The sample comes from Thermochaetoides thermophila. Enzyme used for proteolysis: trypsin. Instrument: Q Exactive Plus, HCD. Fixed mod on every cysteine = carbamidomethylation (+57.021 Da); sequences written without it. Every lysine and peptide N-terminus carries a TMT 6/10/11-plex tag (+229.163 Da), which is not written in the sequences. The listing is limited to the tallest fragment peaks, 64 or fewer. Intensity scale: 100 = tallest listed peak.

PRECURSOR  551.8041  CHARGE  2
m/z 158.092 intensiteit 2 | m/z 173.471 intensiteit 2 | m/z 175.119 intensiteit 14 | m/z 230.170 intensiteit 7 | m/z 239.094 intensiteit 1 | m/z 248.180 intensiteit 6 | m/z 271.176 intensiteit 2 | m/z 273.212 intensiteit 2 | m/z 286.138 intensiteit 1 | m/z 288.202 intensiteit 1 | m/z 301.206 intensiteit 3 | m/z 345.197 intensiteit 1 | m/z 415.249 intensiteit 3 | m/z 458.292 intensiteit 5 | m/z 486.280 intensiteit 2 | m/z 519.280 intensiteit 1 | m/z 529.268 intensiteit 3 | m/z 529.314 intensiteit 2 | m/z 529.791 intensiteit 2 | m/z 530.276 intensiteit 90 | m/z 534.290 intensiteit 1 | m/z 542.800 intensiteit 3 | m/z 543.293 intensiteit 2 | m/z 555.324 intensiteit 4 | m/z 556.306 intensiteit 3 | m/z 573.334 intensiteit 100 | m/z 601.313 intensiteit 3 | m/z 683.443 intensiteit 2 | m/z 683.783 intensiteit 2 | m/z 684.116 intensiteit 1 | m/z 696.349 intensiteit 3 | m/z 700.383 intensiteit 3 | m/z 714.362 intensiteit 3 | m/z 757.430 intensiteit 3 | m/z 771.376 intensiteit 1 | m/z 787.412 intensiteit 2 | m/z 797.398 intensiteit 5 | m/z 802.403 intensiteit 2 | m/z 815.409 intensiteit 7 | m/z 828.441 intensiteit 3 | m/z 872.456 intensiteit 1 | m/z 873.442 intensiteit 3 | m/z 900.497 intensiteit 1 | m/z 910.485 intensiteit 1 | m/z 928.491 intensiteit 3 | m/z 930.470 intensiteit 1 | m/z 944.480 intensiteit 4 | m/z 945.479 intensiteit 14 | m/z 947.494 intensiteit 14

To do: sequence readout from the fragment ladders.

Precursor record: m/z 551.8041 | charge 2+ | neutral mass 1101.594 Da.

y ions in order from the C-terminus, measured from water plus a proton (19.018):
y1 175.119: +156.101 = R
y2 288.202: +113.083 = L/I
y? 573.334: +285.132 = tentatively E + R, or V + W, order unknown
y? 802.403: +229.069 = tentatively D + N, order unknown
Mass difference, last y ion to MH+: 300.20 = A with the terminal +229.16

Start at 1.007 (a proton) and follow the b series from the N-terminus:
b1 301.206: +300.199 = A with the terminal +229.16
b2 415.249: +114.043 = N
b3 530.276: +115.027 = D
b5 714.362: +184.086 = tentatively P + S, order unknown
b6 815.409: +101.047 = T
b7 928.491: +113.082 = L/I
Interval from the last b ion to the full peptide (MH+ less H2O): 156.10 = R

Together the steps give AND[184.086 Da]TLR, with each open stretch written as its mass. I and L are not distinguished.

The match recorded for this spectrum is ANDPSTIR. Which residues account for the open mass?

The gap of 184.086 is PS, calculated 184.085.
Whole peptide: calculated 1101.598 Da, measured 1101.594.

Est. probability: 0.99
What each peak is: 175.119 y1; 288.202 y2; 573.334 y5; 802.403 y7; 301.206 b1; 415.249 b2; 530.276 b3; 714.362 b5; 815.409 b6; 928.491 b7; 158.092 y1-NH3; 271.176 y2-NH3; 555.324 y5-H2O; 556.306 y5-NH3; 696.349 b5-H2O; 797.398 b6-H2O; 910.485 b7-H2O; 273.212 a1; 787.412 a6; 900.497 a7; 542.800 parent-H2O²⁺; 543.293 parent-NH3²⁺; 286.138 internal PST; 230.170 intact tag